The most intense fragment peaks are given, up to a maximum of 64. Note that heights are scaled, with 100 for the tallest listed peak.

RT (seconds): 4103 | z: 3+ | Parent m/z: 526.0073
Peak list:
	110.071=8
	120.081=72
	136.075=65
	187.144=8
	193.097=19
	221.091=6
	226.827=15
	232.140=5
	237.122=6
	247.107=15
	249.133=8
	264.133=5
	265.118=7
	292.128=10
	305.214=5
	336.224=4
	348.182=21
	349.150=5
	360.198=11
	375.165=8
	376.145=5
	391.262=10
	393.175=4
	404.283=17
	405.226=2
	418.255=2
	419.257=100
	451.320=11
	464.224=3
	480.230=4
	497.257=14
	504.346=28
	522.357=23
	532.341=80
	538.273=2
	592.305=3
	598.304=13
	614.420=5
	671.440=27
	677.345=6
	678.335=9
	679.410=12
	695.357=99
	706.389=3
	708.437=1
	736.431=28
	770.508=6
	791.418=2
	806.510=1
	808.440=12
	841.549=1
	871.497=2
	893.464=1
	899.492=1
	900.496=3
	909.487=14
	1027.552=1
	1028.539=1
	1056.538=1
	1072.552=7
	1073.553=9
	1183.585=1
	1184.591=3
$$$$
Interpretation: [TMTpro]-VPIGVANVAK[TMTpro], good, 90%
Mods: a TMTpro tag on the N-terminus and a TMTpro tag on K10 | Calculated monoisotopic mass: 1575.0005 Da | Bonds covered: 7 of 9 | Residues the ladder does not order: P2-I3, N7-V8
Interpreted peaks:
305.214  intact tag
404.283  b1
451.320  y1
504.346  y2-H2O
522.357  y2
614.420  b3
671.440  b4
770.508  b5
806.510  y5
841.549  b6
Probably co-isolated: [TMTpro]-NIFGYQYTIPTHQGR/4 at m/z 525.53, with y2 232.140, y3 360.198, y4 497.257, b2 532.341, y5 598.304, b3 679.410, y6 695.357, b4 736.431, y7 808.440, b5 899.492, y8 909.487, b6 1027.552, y9 1072.552

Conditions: The enzyme used for digestion was trypsin. Data acquired on Orbitrap Fusion Lumos.